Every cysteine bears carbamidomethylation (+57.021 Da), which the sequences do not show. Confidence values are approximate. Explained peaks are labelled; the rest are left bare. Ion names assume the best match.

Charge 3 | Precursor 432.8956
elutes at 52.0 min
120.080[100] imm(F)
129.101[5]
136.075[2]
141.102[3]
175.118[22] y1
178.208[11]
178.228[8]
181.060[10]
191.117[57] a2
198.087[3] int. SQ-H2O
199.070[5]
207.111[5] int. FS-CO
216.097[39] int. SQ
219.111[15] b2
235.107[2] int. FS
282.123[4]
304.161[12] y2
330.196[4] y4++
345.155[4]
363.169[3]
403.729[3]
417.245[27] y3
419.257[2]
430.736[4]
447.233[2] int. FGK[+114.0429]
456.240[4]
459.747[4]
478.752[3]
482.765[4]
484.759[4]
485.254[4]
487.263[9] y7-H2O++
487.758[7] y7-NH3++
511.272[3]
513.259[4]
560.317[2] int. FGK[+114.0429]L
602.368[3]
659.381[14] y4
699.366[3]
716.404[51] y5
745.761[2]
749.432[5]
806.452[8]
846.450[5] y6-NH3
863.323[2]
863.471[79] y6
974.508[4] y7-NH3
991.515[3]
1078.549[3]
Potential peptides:
* AFSQFGK[+114.0429]LER: 99%
Modifications: a diglycine remnant of ubiquitin on K7
Formula: C58H89N17O17
Calculated monoisotopic mass: 1295.6622 Da
Precursor mass error: +2.1 ppm
Cleavages seen: 7 of 9
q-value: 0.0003
Protein's organism: Homo sapiens
Observed mass: 1295.665 Da

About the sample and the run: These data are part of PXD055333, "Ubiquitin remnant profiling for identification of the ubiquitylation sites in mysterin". The sample originates from Homo sapiens. Sample conditions: strain: HEK293T; material: cells; genotype: mysterin RING finger and RZ finger mutant (H4014N/H4509A) overexpression; extract: K-ε-GG ubiquitin remnant peptide enrichment. Protein cleavage by trypsin. Spectra were recorded on Orbitrap Fusion Lumos using HCD fragmentation.